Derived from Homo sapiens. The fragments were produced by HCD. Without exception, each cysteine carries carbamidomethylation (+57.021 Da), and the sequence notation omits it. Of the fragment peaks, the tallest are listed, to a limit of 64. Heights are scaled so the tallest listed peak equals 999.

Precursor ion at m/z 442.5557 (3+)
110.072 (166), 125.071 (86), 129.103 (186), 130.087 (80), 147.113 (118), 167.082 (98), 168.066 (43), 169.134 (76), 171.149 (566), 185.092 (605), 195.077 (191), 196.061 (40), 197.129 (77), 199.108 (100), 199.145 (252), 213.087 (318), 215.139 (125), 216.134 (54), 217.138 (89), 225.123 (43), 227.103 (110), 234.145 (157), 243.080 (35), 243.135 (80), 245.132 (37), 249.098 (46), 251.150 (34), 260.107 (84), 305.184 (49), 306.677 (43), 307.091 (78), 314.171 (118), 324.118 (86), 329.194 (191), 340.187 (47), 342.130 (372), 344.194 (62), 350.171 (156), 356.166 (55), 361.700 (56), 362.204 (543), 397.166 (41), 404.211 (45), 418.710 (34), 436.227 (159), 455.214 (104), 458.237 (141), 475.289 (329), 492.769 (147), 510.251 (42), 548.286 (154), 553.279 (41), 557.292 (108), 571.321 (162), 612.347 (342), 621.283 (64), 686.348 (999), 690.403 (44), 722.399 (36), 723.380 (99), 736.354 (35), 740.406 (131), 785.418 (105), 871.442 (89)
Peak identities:
147.11,y1 +K
234.15,y2 +S
305.18,y3 +A
362.20,y4 +G
475.29,y5 +L
612.35,y6 +H
306.68,y6++
740.41,y7 +Q
871.44,y8 +M
436.23,y8++
492.77,y9++ +L
557.29,y10++ +E
404.21,y11+++ +P
213.09,b2 +DP
342.13,b3 +E
455.21,b4 +L
129.10,y1-H2O
130.09,y1-NH3
216.13,y2-H2O
344.19,y4-H2O
722.40,y7-H2O
723.38,y7-NH3
361.70,y7-H2O++
548.29,y10-H2O++
195.08,b2-H2O
324.12,b3-H2O
185.09,a2
199.11,int(PE-CO)
215.14,int(EL-CO)
217.14,int(LM-CO)
225.12,int(EL-H2O)
227.10,int(PE)
243.14,int(EL)
245.13,int(LM)
251.15,int(HL)
260.11,int(MQ)
340.19,int(PEL)
397.17,int(MQH)
510.25,int(LMQH)
110.07,immonium H
Peptide call: DPELMQHLGASK - 0.99
Formula: C56H92N16O19S | Precursor mass error: +0.6 ppm | Share of listed intensity explained: 62% | Protein's organism: Homo sapiens | Neutral mass: 1324.645 Da | Order not shown by the fragments: none